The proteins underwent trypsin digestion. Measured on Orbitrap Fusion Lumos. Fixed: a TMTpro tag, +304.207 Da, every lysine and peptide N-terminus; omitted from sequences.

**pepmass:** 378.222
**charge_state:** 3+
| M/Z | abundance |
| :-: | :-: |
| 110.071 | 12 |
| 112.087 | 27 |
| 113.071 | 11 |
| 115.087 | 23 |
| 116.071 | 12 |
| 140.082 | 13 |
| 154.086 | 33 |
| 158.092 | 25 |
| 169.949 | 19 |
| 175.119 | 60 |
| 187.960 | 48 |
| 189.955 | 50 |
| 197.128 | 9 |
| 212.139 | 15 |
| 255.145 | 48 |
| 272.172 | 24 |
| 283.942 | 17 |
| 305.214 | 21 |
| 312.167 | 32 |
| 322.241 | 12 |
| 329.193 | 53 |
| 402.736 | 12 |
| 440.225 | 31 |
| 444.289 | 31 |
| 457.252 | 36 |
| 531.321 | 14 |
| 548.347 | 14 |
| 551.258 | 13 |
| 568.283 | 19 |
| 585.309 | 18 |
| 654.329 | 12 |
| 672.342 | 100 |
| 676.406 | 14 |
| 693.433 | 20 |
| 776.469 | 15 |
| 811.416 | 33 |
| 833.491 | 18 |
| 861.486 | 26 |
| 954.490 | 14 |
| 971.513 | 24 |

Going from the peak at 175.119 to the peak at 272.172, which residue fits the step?
It works out to 97.053, which fits proline (P) (residue mass 97.053).

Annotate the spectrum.
y1 +R (175.12), y2 +P (272.17), y3 +G (329.19), y4 +Q (457.25), y5 +Q (585.31), y6 +S (672.34), b2 +RS (548.35), b3 +Q (676.41), b4 2+ +Q (402.74), b5 +G (861.49), y1-NH3 (158.09), y2-NH3 (255.15), y3-NH3 (312.17), y4-NH3 (440.23), y5-NH3 (568.28), y6-H2O (654.33), b2-NH3 (531.32), a5 (833.49), Imm-R-NH3 (112.09), intact tag (305.21)

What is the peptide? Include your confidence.
RSQQGPR (prob. 99%)

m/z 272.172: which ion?
The peak at m/z 272.172 belongs to y2, i.e. the last 2 residues (PR), charge 1+.

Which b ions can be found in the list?
b2, b3, b4 and b5.